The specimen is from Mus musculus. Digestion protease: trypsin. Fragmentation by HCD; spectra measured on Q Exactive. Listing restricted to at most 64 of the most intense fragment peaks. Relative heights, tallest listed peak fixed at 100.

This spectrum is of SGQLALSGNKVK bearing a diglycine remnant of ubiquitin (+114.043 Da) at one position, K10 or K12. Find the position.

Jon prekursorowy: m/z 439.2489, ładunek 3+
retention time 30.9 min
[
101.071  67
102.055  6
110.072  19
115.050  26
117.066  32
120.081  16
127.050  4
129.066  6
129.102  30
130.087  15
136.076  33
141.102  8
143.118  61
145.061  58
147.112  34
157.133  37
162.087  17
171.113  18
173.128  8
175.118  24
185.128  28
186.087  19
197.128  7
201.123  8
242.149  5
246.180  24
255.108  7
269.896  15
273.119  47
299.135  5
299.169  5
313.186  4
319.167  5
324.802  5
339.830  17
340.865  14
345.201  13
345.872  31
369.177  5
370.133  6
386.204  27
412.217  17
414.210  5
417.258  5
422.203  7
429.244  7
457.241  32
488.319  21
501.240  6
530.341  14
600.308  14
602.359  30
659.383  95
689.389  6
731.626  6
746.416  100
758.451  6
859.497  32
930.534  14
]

K10 accounts for y(1) at 147.112 and y(2) at 246.180, which K12 cannot do. The site is K10, that is, SGQLALSGNK[GG]VK.

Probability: 0.99
Peak labels: imm Q 101.071 | a(2) 117.066 | b(2)-18 127.050 | y(1)-18 129.102 | y(1)-17 130.087 | b(2) 145.061 | y(1) 147.112 | LA-28 internal 157.133 | LS-28 internal 173.128 | LA internal 185.128 | GQ internal 186.087 | LS internal 201.123 | QL internal 242.149 | y(2) 246.180 | b(3)-18 255.108 | b(3) 273.119 | GQL internal 299.169 | QLA internal 313.186 | b(4)-17 369.177 | b(4) 386.204 | GNK[GG] internal 414.210 | a(5) 429.244 | b(5) 457.241 | y(3) 488.319 | SGNK[GG] internal 501.240 | y(4) 602.359 | y(5) 659.383 | y(6) 746.416 | y(7) 859.497 | y(8) 930.534